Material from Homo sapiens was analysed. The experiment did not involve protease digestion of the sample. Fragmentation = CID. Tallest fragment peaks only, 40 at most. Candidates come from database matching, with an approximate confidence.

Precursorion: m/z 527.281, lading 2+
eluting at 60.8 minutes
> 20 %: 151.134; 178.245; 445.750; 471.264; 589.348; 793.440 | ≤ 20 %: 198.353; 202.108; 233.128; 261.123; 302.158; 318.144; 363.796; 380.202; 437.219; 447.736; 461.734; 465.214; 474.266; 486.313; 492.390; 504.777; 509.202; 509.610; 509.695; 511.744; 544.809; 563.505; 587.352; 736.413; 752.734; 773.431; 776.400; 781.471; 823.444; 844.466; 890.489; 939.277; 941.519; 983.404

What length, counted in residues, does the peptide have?
Its length is 9 residues.

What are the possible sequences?
YPGFMRVAL (confidence 0.99)

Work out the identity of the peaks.
233.128 [a2] | 261.123 [b2] | 318.144 [b3] | 437.219 [a4] | 445.750 [y8++] | 461.734 [b8++] | 465.214 [b4] | 589.348 [y5] | 736.413 [y6] | 793.440 [y7] | 890.489 [y8]

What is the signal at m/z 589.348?
mz=589.348; ion=y5; description=the last 5 residues (MRVAL), charge 1+

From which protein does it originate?
Serrate RNA effector molecule homolog (SRRT, Q9BXP5), residues 444 to 452.

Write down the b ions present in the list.
b2, b3, b4 and b8.

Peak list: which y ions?
y5, y6, y7 and y8.